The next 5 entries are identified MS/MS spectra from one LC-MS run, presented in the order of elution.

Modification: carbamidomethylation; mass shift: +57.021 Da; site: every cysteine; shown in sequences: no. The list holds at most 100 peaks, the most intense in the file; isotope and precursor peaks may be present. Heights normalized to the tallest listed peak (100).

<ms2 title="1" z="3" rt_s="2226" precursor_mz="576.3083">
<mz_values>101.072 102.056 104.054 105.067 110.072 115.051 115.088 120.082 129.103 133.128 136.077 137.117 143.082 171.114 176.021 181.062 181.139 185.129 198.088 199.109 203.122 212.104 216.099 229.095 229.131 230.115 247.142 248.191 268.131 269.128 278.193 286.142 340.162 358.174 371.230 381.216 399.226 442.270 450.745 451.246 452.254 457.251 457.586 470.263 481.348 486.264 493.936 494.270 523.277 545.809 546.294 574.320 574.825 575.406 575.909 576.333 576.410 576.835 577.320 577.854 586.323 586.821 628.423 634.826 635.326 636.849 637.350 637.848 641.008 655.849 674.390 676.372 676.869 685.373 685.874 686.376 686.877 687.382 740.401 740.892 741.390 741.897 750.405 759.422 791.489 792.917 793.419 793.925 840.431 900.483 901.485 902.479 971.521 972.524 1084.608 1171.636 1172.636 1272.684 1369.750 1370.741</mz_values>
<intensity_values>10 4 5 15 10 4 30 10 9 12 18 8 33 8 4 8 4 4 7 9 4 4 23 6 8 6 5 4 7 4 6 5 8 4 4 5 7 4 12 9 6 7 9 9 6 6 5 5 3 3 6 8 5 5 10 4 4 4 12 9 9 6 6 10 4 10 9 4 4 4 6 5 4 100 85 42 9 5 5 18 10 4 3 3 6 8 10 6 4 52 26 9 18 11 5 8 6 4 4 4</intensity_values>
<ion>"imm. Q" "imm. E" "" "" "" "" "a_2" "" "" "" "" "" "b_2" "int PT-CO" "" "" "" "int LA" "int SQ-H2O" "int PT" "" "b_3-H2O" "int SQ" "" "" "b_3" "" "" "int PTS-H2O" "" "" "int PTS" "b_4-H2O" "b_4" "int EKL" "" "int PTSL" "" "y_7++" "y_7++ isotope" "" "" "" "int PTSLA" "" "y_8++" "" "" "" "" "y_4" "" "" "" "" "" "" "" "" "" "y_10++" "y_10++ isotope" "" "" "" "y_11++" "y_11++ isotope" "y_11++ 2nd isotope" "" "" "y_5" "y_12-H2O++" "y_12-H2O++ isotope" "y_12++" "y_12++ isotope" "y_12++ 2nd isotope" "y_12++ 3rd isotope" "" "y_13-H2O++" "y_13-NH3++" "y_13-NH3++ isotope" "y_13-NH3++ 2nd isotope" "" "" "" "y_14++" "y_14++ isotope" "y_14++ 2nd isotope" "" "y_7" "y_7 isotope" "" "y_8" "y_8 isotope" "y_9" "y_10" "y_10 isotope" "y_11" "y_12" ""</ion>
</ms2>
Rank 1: AASQPTSLAPEKLREE
ID confidence: 99%

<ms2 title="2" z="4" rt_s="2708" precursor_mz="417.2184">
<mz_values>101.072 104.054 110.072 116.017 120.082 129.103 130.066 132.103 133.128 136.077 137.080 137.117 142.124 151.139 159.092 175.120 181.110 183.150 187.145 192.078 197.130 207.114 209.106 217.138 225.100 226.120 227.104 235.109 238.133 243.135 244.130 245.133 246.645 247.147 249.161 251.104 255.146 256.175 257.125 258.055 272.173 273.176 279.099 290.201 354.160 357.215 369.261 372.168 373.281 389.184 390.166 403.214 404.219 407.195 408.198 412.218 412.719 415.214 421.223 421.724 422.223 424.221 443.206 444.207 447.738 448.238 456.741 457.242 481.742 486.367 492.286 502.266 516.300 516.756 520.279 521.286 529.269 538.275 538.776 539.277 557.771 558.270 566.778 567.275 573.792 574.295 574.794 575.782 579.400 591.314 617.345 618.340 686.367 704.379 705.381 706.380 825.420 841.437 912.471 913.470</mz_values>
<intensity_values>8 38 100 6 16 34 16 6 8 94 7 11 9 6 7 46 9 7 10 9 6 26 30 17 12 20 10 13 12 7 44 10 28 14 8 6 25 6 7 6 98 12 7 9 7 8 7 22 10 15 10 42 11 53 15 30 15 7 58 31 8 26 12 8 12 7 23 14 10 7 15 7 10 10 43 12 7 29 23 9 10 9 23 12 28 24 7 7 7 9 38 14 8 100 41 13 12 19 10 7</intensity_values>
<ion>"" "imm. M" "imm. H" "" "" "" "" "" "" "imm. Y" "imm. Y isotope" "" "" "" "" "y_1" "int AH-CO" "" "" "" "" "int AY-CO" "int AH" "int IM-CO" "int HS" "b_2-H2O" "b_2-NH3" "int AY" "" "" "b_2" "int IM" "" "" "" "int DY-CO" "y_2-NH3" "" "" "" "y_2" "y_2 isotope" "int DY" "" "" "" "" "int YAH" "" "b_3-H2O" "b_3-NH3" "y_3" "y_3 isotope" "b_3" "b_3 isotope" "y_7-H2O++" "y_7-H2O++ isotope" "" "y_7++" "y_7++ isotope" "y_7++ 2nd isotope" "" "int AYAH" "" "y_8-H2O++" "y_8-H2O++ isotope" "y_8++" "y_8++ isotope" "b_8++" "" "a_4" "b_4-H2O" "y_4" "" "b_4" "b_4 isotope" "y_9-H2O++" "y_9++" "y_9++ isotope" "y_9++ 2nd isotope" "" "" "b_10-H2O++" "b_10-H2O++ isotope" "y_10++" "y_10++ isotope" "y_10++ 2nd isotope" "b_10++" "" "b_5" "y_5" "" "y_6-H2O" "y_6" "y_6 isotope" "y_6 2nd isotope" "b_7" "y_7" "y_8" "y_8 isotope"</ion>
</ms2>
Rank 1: KDYIAYAHSTIMPR
ID confidence: 99%

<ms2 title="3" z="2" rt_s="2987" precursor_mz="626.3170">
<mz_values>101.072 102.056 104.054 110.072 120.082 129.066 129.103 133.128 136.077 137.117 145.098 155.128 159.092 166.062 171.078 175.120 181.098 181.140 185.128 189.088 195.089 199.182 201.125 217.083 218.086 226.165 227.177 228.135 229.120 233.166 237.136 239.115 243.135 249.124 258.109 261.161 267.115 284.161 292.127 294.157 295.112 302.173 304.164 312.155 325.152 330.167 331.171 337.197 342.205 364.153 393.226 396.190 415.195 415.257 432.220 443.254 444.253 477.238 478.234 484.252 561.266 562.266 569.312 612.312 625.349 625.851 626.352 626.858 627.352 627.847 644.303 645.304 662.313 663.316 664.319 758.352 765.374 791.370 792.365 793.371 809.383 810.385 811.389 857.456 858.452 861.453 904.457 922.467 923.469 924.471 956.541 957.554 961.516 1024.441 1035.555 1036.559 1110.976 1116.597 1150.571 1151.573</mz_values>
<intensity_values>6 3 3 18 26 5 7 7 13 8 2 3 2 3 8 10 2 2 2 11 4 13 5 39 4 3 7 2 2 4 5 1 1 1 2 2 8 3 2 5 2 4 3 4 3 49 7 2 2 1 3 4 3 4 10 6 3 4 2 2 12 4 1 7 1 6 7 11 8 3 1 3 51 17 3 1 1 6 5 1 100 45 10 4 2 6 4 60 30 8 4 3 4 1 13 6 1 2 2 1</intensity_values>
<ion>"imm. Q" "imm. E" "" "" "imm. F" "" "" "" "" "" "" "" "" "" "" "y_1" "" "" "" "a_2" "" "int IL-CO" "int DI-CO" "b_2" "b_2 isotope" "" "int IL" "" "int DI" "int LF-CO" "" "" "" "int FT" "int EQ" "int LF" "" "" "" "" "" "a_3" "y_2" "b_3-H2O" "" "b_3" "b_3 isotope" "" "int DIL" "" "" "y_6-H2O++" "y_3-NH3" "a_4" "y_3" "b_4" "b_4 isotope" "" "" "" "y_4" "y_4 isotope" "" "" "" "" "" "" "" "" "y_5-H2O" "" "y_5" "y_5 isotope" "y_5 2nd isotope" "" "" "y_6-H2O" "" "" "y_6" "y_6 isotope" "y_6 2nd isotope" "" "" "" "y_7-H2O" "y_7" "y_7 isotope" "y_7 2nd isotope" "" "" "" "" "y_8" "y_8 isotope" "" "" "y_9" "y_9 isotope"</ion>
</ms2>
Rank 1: TDILFTEQER
ID confidence: 99%

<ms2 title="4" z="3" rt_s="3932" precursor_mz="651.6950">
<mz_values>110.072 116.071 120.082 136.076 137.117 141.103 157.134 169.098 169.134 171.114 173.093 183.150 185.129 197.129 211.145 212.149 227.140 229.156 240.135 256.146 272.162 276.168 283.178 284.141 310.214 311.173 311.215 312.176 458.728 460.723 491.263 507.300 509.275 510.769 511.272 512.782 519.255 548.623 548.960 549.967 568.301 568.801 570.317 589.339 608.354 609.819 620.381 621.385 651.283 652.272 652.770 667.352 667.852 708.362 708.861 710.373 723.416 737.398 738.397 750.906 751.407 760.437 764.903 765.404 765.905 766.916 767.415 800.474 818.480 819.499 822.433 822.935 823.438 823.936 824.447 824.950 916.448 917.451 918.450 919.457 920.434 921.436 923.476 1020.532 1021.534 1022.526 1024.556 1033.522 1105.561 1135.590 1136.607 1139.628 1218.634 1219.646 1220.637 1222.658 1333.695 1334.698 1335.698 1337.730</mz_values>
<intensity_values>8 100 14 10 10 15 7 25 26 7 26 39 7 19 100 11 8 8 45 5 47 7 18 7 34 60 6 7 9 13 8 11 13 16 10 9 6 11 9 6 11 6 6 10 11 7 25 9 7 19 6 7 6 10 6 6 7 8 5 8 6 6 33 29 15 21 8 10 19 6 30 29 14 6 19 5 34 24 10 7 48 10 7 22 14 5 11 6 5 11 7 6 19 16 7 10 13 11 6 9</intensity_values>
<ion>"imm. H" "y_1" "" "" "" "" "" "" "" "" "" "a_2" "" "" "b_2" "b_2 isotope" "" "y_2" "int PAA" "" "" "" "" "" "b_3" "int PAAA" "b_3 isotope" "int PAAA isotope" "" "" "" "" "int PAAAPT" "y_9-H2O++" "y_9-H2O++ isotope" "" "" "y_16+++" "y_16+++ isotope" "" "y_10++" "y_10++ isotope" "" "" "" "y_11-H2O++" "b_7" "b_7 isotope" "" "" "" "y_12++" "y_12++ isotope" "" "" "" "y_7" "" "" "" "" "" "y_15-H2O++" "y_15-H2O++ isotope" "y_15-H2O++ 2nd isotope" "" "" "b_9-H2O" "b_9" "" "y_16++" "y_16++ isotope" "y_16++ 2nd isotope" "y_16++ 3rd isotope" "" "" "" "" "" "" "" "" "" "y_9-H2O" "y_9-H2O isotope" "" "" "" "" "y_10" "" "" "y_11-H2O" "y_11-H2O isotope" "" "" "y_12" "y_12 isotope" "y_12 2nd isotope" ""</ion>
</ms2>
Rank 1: LPVPAAAPTPWETHKGALP
ID confidence: 99%

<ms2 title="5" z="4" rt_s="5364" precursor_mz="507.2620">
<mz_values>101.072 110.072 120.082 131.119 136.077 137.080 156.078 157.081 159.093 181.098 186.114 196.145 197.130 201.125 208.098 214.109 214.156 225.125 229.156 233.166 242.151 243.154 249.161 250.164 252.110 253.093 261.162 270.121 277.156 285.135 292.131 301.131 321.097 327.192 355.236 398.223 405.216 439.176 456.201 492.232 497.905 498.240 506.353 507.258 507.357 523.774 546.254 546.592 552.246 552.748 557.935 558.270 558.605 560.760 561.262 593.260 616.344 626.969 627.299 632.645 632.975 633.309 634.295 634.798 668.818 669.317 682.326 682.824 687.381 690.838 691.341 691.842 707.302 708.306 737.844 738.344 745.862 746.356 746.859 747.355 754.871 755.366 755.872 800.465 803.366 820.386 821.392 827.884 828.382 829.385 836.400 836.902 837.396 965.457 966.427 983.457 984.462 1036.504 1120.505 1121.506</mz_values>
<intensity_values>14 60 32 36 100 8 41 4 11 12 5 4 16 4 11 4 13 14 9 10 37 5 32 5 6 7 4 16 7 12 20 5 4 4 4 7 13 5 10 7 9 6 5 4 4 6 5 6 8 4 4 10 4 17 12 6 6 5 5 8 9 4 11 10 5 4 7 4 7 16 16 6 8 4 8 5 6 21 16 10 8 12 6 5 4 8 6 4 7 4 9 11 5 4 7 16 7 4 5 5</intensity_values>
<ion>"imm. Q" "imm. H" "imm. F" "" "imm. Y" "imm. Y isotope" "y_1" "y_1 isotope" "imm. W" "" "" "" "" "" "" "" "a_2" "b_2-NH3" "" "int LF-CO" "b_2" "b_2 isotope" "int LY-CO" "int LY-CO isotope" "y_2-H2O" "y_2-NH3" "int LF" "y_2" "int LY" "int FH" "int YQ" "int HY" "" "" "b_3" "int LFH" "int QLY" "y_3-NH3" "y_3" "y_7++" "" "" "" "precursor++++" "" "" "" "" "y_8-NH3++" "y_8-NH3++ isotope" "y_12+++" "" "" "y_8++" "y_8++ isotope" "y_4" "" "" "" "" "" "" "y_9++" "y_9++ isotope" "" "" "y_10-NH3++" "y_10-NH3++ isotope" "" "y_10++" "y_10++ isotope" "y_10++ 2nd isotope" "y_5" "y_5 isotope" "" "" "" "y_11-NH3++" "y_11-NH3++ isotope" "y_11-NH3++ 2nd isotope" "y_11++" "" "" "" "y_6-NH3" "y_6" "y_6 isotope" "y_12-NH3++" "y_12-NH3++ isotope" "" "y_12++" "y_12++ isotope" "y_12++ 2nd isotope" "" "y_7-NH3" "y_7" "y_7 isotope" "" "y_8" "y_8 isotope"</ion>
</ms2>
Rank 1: LQLYQLFHYLNHWNH
ID confidence: 99%

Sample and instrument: Sampled organism(s): Homo sapiens. Conditions of this sample: extract: whole proteome; method: triplex SILAC (light/medium/heavy), basic reversed-phase fractionation, Q Exactive; silac mix: light DMSO, medium lenalidomide 1 uM, heavy lenalidomide 10 uM; fraction: 15. Precursors were fragmented using HCD.